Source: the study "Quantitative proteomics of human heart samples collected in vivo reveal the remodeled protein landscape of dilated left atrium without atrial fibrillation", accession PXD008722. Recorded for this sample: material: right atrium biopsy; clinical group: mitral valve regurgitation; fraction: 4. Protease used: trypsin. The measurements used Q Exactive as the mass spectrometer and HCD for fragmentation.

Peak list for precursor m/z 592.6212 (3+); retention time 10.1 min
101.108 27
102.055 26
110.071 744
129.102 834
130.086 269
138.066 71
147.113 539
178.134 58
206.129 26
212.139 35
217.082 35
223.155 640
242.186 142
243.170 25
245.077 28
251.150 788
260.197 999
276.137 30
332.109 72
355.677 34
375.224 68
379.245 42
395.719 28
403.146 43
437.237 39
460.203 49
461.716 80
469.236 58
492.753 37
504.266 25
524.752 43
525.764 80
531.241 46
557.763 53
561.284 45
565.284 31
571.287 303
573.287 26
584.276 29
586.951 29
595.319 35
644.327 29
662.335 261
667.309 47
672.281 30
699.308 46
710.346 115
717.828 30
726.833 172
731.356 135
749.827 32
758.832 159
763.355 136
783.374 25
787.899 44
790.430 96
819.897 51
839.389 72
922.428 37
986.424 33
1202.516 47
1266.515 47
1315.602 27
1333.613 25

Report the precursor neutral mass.
Take the m/z, subtract 1.00728, multiply what remains by 3, and you get 1774.842 Da.

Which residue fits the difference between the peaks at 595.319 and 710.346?
The gap comes to 115.027. The residue that fits is aspartate (D), residue mass 115.027.

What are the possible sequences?
1. HLKSEDEM(ox)KASEDLK (0.99)

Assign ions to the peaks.
- 101.108: imm(K)
- 102.055: imm(E)
- 110.071: imm(H)
- 129.102: y1-18
- 130.086: y1-17
- 147.113: y1
- 217.082: int SE
- 223.155: a2
- 242.186: y2-18
- 243.170: y2-17
- 245.077: int ED
- 251.150: b2
- 260.197: y2
- 276.137: int M(ox)K
- 332.109: int SED
- 355.677: b6^2+
- 375.224: y3
- 379.245: b3
- 395.719: y7^2+
- 403.146: int ASED
- 437.237: y8-64^2+
- 460.203: int KSED
- 469.236: y8^2+
- 504.266: y4
- 524.752: y9-18^2+
- 557.763: b9^2+
- 571.287: precursor-64^3+
- 573.287: y5-18
- 584.276: b10-18^2+
- 586.951: precursor-17^3+
- 595.319: b5
- 644.327: y6-18
- 662.335: y6
- 667.309: y12-64^2+
- 699.308: y12^2+
- 710.346: b6
- 731.356: y13-64^2+
- 749.827: b13-18^2+
- 758.832: b13^2+
- 763.355: y13^2+
- 787.899: y14-64^2+
- 790.430: y7
- 819.897: y14^2+
- 839.389: b7
- 922.428: b8-64
- 986.424: b8
- 1333.613: y12-64

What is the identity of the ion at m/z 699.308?
Ion y12^2+ is the peak at m/z 699.308: the last 12 residues (SEDEMKASEDLK), charge 2+.